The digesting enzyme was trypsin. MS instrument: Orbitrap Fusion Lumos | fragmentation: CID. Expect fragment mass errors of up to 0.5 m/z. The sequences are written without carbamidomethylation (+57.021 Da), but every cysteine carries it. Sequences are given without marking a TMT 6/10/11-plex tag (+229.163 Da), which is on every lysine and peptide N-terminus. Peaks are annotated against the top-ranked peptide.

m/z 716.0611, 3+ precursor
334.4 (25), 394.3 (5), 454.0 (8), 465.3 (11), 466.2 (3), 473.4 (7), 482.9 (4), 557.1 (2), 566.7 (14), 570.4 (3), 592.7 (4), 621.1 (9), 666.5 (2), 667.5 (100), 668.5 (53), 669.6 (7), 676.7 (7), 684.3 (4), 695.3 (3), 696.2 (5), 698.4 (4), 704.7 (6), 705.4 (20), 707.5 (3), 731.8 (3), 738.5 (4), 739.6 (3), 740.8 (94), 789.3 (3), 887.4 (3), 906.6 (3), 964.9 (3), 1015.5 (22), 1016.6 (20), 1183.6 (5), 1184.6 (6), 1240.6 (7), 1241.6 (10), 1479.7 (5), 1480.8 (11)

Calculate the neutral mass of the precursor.
That works out to 2145.161 Da: (m/z − 1.00728) × 3.

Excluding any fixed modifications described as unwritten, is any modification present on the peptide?
Nope.

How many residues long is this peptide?
The peptide has 19 residues.

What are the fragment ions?
y2 +PK at 473.4, y3 +P at 570.4, y4 +P at 667.5, y4++ at 334.4, y5 +A at 738.5, y7 +PA at 906.6, y7++ at 454.0, y10++ +PAG at 566.7, b8 at 887.4, b9 +Q at 1015.5, b11 +PA at 1183.6, b12 +G at 1240.6, b12++ at 621.1, b15 +PAA at 1479.7, b15++ at 740.8, y4 isotope at 668.5

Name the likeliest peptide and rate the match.
GNAAGSAEQPAGPAAPPPK
ID confidence: very strong, 99%
Other contenders: none